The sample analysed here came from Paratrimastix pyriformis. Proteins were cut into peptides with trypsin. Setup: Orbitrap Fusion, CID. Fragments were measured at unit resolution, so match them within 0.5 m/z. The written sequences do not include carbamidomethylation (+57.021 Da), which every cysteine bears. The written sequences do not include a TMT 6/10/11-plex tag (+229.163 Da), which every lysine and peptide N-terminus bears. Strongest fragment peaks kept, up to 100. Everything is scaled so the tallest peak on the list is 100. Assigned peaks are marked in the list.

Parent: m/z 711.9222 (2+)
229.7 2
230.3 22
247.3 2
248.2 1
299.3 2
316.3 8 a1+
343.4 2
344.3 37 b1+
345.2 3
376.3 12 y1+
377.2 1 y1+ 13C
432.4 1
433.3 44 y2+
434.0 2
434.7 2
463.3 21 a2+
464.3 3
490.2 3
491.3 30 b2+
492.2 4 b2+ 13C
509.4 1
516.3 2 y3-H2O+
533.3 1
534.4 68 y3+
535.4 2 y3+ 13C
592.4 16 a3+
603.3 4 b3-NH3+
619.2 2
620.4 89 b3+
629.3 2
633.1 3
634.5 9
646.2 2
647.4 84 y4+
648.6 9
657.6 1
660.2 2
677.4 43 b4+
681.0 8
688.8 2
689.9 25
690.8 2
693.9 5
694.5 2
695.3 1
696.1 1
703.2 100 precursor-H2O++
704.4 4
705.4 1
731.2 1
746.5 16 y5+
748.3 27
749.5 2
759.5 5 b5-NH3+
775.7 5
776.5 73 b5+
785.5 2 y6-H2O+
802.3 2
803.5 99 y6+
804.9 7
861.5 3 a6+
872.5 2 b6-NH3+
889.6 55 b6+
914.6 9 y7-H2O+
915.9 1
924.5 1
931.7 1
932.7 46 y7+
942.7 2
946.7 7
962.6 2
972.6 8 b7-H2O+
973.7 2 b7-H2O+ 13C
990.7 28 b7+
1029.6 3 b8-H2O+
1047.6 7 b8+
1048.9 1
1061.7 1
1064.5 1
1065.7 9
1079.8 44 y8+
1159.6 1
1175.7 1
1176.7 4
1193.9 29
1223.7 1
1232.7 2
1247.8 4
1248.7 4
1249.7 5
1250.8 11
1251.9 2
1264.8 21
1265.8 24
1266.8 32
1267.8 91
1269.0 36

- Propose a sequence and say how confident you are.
  NFEGVLTGK (firm, 99%)

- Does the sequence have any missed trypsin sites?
  Zero missed sites.

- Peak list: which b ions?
  b1, b2, b3, b4, b5, b6, b7 and b8.

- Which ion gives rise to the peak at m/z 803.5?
  The ion y6+ accounts for m/z 803.5: the last 6 residues (GVLTGK), charge 1+.